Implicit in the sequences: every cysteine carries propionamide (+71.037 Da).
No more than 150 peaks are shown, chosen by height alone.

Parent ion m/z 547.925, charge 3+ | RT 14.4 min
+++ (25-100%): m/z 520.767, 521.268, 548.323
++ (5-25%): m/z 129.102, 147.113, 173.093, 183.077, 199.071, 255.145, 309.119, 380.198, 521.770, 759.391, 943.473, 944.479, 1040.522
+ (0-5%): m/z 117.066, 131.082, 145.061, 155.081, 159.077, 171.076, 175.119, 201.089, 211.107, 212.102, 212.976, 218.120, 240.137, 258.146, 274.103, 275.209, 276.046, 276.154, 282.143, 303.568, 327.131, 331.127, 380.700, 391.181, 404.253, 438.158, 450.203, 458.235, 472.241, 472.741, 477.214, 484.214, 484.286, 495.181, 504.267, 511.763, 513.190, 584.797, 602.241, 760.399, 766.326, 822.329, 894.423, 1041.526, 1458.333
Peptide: EAGSEGAPP[Oxidation]APEEEKK - fair
Precursor neutral mass: 1640.753 Da
What each peak is:
ion	m/z
int GS-28	117.07
y1-18	129.10
int GS	145.06
y1	147.11
a2	173.09
b2-18	183.08
b2	201.09
int PP[Oxidation]	211.11
y4-18^2	258.15
int GSE	274.10
y2	275.21
int APP[Oxidation]	282.14
b4-18	327.13
int GSEG	331.13
y6^2	380.20
y6^2 isotope	380.70
y3	404.25
y8^2	472.24
y8^2 isotope	472.74
y9-18^2	511.76
b6-18	513.19
y9^2	520.77
y9^2 isotope	521.27
y9^2 2nd isotope	521.77
y11^2	584.80
b7	602.24
y6	759.39
y6 isotope	760.40
y8	943.47
y8 isotope	944.48
y9	1040.52
y9 isotope	1041.53

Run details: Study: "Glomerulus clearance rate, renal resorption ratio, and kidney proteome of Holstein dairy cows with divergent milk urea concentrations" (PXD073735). The sample under study is from Bos taurus. Conditions of this sample: strain: German Holstein; material: kidney cortex and medulla; medium: total mixed ration, 15% crude protein. Protease for the digest: trypsin. Instrument of acquisition: Q Exactive HF.